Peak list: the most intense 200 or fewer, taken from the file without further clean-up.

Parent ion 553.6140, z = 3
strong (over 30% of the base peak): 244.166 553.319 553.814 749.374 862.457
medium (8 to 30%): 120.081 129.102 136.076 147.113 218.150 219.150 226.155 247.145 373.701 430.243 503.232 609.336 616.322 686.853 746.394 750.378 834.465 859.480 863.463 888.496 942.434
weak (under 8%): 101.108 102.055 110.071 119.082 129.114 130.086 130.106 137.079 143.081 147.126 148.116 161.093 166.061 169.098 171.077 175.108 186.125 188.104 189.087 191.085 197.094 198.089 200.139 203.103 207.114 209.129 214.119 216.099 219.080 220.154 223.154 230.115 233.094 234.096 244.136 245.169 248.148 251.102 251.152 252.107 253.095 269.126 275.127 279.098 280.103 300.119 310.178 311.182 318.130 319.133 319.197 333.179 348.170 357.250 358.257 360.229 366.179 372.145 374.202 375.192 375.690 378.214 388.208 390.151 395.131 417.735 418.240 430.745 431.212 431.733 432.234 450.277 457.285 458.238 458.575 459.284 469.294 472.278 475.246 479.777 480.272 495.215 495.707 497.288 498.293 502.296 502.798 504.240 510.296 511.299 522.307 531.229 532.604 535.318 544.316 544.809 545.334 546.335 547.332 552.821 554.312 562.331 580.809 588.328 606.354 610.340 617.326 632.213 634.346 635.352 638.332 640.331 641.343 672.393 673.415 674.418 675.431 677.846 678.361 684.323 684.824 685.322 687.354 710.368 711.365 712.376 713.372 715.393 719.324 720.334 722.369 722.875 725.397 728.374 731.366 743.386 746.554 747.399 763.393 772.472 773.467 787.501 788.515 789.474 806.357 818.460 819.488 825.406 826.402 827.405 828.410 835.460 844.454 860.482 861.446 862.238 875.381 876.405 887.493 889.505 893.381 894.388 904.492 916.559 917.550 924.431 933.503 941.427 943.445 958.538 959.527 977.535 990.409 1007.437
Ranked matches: {"NTAPDNIDKEEITAK": "90%"}
Calculated mass: 1657.8159 Da
Share of listed intensity explained: 11%
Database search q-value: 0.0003
Taxon: Cellulophaga lytica
Observed mass: 1657.820 Da
Explained peaks: y1-H2O+ (129.10); y2+ (218.15); y1+ (147.11); y12++ (686.85); b4-H2O+ (366.18); y12++ iso1 (687.35); y1-NH3+ (130.09); y13++ (722.37); b2+ (216.10); a2+ (188.10); y13++ iso1 (722.88); y1-H2O+ iso1 (130.11); y8+ (933.50); y3+ (319.20); y11++ (638.33); y8-H2O++ (458.24); y2-H2O+ (200.14); b3-H2O+ (269.13); y10++ (580.81); y7+ (818.46); imm(K) (101.11); y12-H2O++ (677.85); y1+ iso1 (148.12); b2-H2O+ (198.09); imm(E) (102.06)
Apparently also in the isolation window: TSEIKIVDAK, charge 2, m/z 552.32; its peaks: b2+ (189.09); b3+ (318.13); y3+ (333.18); b4+ (431.21); y5+ (545.33); b6+ (672.39)

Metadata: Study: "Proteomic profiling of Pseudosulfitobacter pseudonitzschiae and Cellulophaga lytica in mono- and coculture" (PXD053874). The study's record names Cellulophaga lytica and Pseudosulfitobacter pseudonitzschiae. Recorded for this sample: material: cells from agar colonies; medium: RMAR agar (1.2% agar). The peptides result from digestion with trypsin. The fragmentation method was HCD, and the measurements were made on Orbitrap Exploris 480.